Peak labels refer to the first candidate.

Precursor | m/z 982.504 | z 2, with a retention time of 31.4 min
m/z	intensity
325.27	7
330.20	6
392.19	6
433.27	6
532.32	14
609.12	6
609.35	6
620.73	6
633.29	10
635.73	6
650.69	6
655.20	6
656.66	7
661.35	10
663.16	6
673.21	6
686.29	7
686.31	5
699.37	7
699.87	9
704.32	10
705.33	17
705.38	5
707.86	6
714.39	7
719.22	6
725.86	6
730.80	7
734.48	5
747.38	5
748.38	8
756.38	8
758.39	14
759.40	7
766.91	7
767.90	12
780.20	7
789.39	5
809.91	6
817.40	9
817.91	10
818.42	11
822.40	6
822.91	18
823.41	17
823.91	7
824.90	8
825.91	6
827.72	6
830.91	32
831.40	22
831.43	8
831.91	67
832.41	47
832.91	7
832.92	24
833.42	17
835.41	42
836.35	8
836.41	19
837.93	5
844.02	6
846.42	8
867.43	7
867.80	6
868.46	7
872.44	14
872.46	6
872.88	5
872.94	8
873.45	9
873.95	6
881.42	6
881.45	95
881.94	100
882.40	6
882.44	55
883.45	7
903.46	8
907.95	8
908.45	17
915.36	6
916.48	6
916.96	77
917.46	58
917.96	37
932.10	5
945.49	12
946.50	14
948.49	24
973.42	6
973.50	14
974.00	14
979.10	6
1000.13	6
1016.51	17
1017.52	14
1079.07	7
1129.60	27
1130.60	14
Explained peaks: {"532.32": "y5", "661.35": "y6 +E", "748.38": "y7 +S", "835.41": "y8 +S", "948.49": "y9 +L", "846.42": "b8", "945.49": "b9 +V", "1016.51": "b10 +A", "1129.60": "b11 +L", "831.91": "b16^2+", "881.45": "b17^2+ +V", "916.96": "b18^2+ +A", "817.40": "y8-H2O", "818.42": "a8", "973.50": "precursor-H2O^2+", "836.35": "y8 M+1", "1017.52": "b10 M+1", "1130.60": "b11 M+1"}
Rank 1: TEISSAEKVALSSETEVAL, 99%
Chemical formula: C83H142N20O34; Calculated monoisotopic mass: 1962.9997 Da; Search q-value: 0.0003; Peptide ends: one end was not made by the enzyme

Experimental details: Organism: Homo sapiens. Retina homogenised, reduced/alkylated, in-solution digestion with trypsin, chymotrypsin or LysC+AspN; Evosep One C18 (30 samples/day), timsTOF Pro 2, positive mode dda-PASEF. The sample: material: neural retina; clinical group: healthy (no visual impairment). The digestion used chymotrypsin. The data come from timsTOF Pro 2. Fragment m/z values are accurate only to about 0.5.